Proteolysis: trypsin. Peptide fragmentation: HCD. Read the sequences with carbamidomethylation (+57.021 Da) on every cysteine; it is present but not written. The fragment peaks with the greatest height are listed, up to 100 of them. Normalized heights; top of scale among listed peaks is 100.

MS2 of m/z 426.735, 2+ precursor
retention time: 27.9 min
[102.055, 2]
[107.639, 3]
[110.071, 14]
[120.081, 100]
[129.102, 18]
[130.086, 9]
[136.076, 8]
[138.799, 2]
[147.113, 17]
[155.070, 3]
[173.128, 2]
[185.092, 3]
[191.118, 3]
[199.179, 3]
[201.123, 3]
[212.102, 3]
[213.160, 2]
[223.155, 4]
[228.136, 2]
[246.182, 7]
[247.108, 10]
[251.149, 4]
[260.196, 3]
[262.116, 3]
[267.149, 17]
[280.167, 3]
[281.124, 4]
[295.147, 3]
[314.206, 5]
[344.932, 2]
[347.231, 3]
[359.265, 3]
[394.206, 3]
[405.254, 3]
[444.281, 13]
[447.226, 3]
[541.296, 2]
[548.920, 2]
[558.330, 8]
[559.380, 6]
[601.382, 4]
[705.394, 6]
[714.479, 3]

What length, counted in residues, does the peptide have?
It contains 7 residues.

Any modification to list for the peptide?
No, there is none to report.

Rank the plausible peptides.
FFNPSLK - 0.99

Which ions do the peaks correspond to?
imm F = 120.081; y1-18 = 129.102; y1 = 147.113; a2 = 267.149; y4 = 444.281; y1-17 = 130.086; y5 = 558.330; y6 = 705.394; int NP = 212.102; y3 = 347.231; b2 = 295.147; y2 = 260.196; int SL = 201.123; int PS = 185.092; int FN = 262.116; y5-17 = 541.296; int SL-28 = 173.128

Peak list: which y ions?
y1, y2, y3, y4, y5 and y6.

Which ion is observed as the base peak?
Peak m/z 120.081 -> imm F: the immonium ion of phenylalanine.